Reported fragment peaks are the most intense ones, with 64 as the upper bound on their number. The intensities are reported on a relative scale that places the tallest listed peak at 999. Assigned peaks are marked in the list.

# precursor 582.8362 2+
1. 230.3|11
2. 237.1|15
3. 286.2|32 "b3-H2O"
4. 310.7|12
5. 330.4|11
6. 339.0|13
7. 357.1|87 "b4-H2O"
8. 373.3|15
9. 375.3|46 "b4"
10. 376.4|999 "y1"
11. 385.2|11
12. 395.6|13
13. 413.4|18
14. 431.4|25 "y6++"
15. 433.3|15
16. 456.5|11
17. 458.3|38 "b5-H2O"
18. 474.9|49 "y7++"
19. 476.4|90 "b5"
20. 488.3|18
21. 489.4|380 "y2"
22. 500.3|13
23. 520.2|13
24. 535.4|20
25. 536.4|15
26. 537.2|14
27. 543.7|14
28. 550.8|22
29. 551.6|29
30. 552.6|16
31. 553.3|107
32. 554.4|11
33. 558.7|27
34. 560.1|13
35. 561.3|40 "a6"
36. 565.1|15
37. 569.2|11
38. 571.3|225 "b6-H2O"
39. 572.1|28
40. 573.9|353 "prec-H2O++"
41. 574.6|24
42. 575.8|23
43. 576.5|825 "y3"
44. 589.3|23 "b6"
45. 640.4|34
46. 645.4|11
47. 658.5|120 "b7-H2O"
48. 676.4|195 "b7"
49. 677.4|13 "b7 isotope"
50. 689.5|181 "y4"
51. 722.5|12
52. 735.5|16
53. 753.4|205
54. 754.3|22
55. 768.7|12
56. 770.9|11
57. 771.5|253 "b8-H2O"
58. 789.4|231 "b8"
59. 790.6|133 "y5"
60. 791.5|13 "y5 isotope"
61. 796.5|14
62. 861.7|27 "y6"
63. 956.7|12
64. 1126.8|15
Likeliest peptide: DTSATLSLK(+229.16)
Confidence: high
Formula: C47[13C]4H90N11[15N]O18
Monoisotopic mass: 1163.6601 Da
Mass error: -1.9 ppm
Bond coverage: 7 of 8
Protein match: Nascent polypeptide-associated complex subunit alpha, muscle-specific form (Naca, P70670)
Organism: Mus musculus
Measured neutral mass: 1163.658 Da
Stretches of unproven order: D1-T2

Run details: organism=Mus musculus. Cross-sectional aging study of hearts from genetically diverse Diversity Outbred mice at 6, 12 and 18 months of age, combining transcriptome and TMT proteome data to find age-related changes and genetic loci modulating them. Ten mice of mixed age and sex were labelled per TMT 10-plex batch, and each batch was fractionated. Experimental condition: strain: Diversity Outbred; material: heart; mixed in run: 10 mice of ages 6, 12 and 18 months, both sexes. Cleaved with trypsin. MS/MS on Orbitrap Fusion, fragmentation by CID. Fragments were measured at unit resolution, so match them within 0.5 m/z.